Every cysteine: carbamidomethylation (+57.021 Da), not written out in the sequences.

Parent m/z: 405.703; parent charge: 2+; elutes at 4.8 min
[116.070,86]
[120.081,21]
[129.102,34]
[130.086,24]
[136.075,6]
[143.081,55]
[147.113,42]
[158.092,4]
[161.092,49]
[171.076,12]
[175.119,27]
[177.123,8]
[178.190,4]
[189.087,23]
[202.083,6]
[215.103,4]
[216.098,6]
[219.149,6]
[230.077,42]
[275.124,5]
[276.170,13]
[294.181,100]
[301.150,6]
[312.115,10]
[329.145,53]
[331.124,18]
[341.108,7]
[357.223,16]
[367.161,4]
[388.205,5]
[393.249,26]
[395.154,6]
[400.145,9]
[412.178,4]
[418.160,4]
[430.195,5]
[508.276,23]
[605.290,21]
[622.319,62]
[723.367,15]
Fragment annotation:
* 147.113 = y1 +K
* 294.181 = y2 +F
* 393.249 = y3 +V
* 508.276 = y4 +D
* 622.319 = y5 +N
* 723.367 = y6 +T
* 189.087 = b2 +ST
* 418.160 = b4 +ND
* 129.102 = y1-18
* 130.086 = y1-17
* 276.170 = y2-18
* 605.290 = y5-17
* 171.076 = b2-18
* 400.145 = b4-18
* 161.092 = a2
* 202.083 = int ND-28
* 215.103 = int DV
* 216.098 = int TN
* 230.077 = int ND
* 329.145 = int NDV
* 331.124 = int TND
* 430.195 = int TNDV
* 120.081 = imm. F
Possible identities:
1. STNDVFK [near certain]
Molecular formula: C35H55N9O13 | Calculated monoisotopic mass: 809.3919 Da | Share of listed intensity explained: 70% | Backbone bonds with an ion: 6 of 6 | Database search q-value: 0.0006 | Residues whose order the peaks leave open: none

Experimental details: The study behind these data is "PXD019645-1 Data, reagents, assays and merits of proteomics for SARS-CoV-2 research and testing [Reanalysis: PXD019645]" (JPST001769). Protease for the digest: trypsin. The peptides were measured on Orbitrap Fusion Lumos.